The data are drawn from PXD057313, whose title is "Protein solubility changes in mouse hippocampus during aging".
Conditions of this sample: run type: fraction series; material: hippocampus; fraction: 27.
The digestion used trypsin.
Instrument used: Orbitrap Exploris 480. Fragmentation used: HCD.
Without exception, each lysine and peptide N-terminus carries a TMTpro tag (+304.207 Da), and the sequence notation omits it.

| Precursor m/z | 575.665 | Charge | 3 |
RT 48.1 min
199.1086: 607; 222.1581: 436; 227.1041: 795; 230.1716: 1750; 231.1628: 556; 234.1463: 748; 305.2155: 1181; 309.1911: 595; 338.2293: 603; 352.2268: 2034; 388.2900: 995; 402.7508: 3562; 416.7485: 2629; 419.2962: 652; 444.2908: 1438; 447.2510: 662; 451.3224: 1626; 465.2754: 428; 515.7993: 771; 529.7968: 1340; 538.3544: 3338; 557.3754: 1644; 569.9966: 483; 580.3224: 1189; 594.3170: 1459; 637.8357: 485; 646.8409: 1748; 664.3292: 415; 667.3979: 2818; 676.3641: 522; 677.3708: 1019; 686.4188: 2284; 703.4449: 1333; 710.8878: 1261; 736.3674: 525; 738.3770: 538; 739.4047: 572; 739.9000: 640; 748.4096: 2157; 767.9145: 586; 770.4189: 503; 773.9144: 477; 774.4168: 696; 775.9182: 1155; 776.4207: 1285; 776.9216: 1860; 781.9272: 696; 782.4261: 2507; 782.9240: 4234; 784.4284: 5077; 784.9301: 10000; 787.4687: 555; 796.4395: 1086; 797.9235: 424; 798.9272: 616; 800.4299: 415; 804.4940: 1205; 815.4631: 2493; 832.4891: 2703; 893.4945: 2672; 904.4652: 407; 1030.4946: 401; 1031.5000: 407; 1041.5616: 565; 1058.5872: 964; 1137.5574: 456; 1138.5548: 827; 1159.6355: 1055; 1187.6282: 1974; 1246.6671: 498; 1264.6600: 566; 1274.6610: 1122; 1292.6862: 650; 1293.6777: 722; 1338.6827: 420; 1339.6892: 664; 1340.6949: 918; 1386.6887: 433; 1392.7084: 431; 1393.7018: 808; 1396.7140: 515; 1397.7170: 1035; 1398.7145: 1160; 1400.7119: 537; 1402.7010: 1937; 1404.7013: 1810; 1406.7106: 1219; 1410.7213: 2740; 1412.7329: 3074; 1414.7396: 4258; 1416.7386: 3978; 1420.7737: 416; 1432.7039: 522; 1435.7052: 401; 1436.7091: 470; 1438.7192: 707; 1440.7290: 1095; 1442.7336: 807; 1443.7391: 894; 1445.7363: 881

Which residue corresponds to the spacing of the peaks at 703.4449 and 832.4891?
It works out to 129.0442, which fits glutamate (E) (residue mass 129.0426).

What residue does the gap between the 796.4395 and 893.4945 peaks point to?
The distance between the peaks is 97.0550, which fits the residue mass of proline (P), 97.0528.

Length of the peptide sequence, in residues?
9 residues long.

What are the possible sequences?
1. RLEEPEESK (confident, 99%)

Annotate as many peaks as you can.
231.1628 [b1++], 305.2155 [tag ion], 352.2268 [b3++], 416.7485 [b4++], 447.2510 [y5++], 451.3224 [y1], 465.2754 [b5++], 529.7968 [b6++], 538.3544 [y2], 557.3754 [b2-NH3], 594.3170 [b7++], 637.8357 [b8++], 667.3979 [y3], 686.4188 [b3-NH3], 703.4449 [b3], 796.4395 [y4], 804.4940 [a4], 815.4631 [b4-NH3], 832.4891 [b4], 893.4945 [y5], 1041.5616 [b6-NH3], 1058.5872 [b6], 1159.6355 [a7], 1187.6282 [b7], 1246.6671 [a8], 1264.6600 [y8], 1274.6610 [b8]

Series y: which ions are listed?
y1, y2, y3, y4, y5 and y8.

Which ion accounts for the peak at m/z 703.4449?
You are looking at b3 at m/z 703.4449, which corresponds to the first 3 residues (RLE), charge 1+.

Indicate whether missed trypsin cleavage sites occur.
Missed cleavage count: 1; located after R1.